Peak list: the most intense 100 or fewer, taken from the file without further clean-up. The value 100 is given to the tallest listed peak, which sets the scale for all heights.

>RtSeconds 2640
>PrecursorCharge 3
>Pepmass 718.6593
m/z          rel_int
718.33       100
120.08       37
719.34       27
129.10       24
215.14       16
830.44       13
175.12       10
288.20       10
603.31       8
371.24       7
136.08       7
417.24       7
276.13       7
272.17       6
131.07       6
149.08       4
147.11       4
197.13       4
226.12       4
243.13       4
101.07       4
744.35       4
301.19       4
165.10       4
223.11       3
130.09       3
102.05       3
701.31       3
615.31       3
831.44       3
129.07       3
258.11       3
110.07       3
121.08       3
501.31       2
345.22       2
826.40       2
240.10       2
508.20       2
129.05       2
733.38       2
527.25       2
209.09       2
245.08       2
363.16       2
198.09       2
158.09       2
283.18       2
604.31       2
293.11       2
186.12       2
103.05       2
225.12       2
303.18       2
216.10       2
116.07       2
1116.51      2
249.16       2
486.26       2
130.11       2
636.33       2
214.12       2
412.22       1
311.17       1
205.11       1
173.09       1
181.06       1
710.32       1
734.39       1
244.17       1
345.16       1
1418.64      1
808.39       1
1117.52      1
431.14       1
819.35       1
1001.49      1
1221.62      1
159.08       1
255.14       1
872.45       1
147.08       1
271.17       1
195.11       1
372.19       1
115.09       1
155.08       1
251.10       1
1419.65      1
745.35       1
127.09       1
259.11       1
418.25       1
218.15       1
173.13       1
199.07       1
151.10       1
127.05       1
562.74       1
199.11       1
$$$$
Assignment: EIFQSMSNTDEKEEDVPR
Confidence: 99%
Modified residues: none
Theoretical neutral mass: 2152.9583 Da
Intensity explained: 27%
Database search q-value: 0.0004
Protein match: Nucleolar protein 8 (Nol8, Q3UHX0)
Protein positions: 980-997
Protein's organism: Mus musculus
Measured neutral mass: 2152.956 Da
Stretches of unproven order: E1-I2, F3-M6, S7-T9
Interpreted peaks:
120.08,Imm-F
215.14,a2
175.12,y1
371.24,y3
272.17,y2
243.13,b2
101.07,Imm-Q
744.35,y6
102.05,a1
701.31,y12-NH3(2+)
615.31,y5
121.08,Imm-F M+1
363.16,int. FQS
158.09,y1-NH3
186.12,y3(2+)
225.12,b2-H2O
1116.51,y9
486.26,y4
345.16,int. FQS-H2O
1418.64,y12
1117.52,y9 M+1
1001.49,y8
255.14,y2-NH3
872.45,y7
372.19,b3-H2O
1419.65,y12 M+1
745.35,y6 M+1

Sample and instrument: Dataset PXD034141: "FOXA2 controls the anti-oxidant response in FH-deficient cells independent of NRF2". Source organism: Mus musculus. The sample: strain: Fh1fl/fl cell line; material: cells; genotype: wild type (Fh1 floxed); time: 48 hours culture; extract: RIME immunoprecipitation, on-bead tryptic digest. The digestion used trypsin. Spectra were recorded on Q Exactive HF using HCD fragmentation.